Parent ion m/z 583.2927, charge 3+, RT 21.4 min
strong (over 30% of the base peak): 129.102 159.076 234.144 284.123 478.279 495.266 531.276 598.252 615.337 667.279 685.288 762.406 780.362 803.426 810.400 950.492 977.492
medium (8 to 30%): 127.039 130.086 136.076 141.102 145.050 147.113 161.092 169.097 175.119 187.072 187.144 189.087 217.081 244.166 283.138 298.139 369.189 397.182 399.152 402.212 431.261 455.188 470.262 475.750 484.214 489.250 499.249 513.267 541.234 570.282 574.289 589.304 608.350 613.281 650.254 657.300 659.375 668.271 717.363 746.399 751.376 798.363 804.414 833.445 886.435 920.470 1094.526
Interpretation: YFESASLFEERITR
Probability: 85%
Other possibilities: another sequence or form (15%)
Modifications: none | Error: -0.8 ppm | Explained intensity: 27% | Bonds covered: 5 of 13 | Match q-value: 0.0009 | Species: Sordaria macrospora | Neutral mass: 1746.856 Da | Stretches of unproven order: Y1-A5, E9-T13
Identified fragments: imm Y at 136.076 | y1 at 175.119 | y7++ at 475.750 | b5 at 598.252 | b6-H2O at 667.279 | b6 at 685.288 | b7-H2O at 780.362 | b7 at 798.363 | y6 at 803.426 | y7 at 950.492
Another precursor seems to contribute: STGSAFHGFVR [z=2] - b2 at 189.087 | y4 at 478.279 | y5 at 615.337 | y6 at 762.406 | y8 at 920.470 | y9 at 977.492

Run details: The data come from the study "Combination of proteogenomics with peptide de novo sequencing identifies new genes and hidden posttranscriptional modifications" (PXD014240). Sample species: Sordaria macrospora. The proteins underwent trypsin digestion.